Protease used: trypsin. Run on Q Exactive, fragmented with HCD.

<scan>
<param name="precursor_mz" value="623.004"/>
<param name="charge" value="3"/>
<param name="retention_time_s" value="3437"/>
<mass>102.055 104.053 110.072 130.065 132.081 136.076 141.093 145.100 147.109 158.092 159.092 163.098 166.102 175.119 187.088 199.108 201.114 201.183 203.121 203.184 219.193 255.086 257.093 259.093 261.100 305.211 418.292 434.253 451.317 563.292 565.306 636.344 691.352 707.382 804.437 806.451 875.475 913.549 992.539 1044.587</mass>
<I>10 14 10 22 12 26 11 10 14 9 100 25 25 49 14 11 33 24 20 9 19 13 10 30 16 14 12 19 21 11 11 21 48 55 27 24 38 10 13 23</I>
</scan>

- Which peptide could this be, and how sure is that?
  * [+304.2054]-EEAGLAWVAANYLR (99%)

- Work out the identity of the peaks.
  102.055 is Imm-E; 136.076 is Imm-Y; 158.092 is y(1)-NH3; 159.092 is Imm-W; 175.119 is y(1); 305.211 is intact tag; 434.253 is b(1); 563.292 is b(2); 565.306 is y(4); 636.344 is y(5); 691.352 is b(4); 707.382 is y(6); 804.437 is b(5); 806.451 is y(7); 875.475 is b(6); 992.539 is y(8)

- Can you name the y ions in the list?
  y1, y4, y5, y6, y7 and y8.

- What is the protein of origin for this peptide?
  Apyrase (PCOR1329_LOCUS30231, A0ABN9SK33, Prorocentrum cordatum), residues 241 to 254.